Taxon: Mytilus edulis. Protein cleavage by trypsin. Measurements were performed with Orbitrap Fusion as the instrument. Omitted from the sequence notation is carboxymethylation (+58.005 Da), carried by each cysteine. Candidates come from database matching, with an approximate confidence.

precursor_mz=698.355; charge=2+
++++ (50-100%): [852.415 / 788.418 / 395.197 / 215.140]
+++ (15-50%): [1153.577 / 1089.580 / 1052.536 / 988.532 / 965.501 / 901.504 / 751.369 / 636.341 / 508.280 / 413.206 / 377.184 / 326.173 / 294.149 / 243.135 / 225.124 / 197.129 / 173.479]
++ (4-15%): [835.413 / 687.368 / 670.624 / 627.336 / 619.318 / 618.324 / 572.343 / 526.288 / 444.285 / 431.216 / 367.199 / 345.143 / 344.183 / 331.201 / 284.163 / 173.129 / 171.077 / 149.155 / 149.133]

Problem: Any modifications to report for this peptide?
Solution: Yes. To report: oxidation on M11.

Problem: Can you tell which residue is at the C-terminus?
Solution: Lysine, K.

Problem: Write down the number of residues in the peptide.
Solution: The peptide is 12 residues long.

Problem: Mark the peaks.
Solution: y2 at 294.149, y3 at 395.197, y4 at 508.280, y5 at 636.341, y6 at 751.369, y7 at 852.415, y8 at 965.501, y9 at 1052.536, y10 at 1153.577, b2 at 243.135, b3 at 344.183, b4 at 431.216, y3-CH4SO at 331.201, y3-H2O at 377.184, y4-CH4SO at 444.285, y5-CH4SO at 572.343, y5-NH3 at 619.318, y6-CH4SO at 687.368, y7-CH4SO at 788.418, y8-CH4SO at 901.504, y9-CH4SO at 988.532, y10-CH4SO at 1089.580, b2-H2O at 225.124, b3-H2O at 326.173, b4-H2O at 413.206, b5-H2O at 526.288, b6-H2O at 627.336, a2 at 215.140, internal TDQ at 345.143

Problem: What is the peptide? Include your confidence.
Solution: ELTSITDQLTM(+15.99)K
Est. probability: 99%

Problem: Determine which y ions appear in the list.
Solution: y2, y3, y4, y5, y6, y7, y8, y9 and y10.

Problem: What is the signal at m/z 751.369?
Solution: For m/z 751.369, the assignment is y6: the last 6 residues (DQLTMK), charge 1+.

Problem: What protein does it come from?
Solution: Paramyosin (MEDL_24660, A0A8S3RM96), residues 790 to 801.